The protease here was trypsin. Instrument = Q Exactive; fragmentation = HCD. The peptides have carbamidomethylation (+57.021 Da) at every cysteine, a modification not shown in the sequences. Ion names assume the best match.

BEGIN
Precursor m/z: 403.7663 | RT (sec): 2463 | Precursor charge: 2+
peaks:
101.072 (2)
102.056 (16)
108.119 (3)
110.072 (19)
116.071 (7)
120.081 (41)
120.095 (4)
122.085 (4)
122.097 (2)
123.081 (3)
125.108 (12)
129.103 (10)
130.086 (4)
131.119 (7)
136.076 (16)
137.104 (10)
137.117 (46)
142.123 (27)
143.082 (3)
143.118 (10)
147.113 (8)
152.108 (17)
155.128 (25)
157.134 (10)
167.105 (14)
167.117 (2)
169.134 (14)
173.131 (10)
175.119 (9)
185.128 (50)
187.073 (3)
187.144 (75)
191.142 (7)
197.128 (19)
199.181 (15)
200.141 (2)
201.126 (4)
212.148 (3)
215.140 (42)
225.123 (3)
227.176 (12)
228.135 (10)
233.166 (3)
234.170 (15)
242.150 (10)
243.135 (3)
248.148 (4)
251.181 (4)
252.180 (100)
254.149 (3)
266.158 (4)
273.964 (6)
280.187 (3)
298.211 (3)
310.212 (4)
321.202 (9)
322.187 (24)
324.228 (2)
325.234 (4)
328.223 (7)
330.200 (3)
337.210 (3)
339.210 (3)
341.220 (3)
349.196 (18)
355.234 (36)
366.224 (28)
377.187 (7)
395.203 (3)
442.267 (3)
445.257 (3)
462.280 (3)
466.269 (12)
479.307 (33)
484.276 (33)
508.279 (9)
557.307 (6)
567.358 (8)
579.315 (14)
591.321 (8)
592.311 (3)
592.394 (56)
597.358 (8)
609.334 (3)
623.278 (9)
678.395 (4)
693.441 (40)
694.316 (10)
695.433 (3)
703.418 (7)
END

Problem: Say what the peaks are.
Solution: {"155.128": "y1", "252.180": "y2", "366.224": "y3", "479.307": "y4", "592.394": "y5", "693.441": "y6", "215.140": "b2", "328.223": "b3", "137.117": "y1-18", "234.170": "y2-18", "349.196": "y3-17", "462.280": "y4-17", "197.128": "b2-18", "310.212": "b3-18", "187.144": "a2", "341.220": "LLN internal", "442.267": "TLLN internal"}

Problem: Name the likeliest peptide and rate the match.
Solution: LTLLNPK(+8.01) 0.99

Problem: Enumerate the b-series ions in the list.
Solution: b2 and b3.

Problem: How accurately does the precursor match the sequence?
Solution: Error +3.4 ppm vs. calculated m/z 403.7649.

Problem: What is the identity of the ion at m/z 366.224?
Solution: m/z: 366.224 | Ion: y3 | Description: the last 3 residues (NPK), charge 1+

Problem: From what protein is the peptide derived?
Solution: ATP-citrate synthase (ACLY, P53396, Homo sapiens), residues 266 to 272.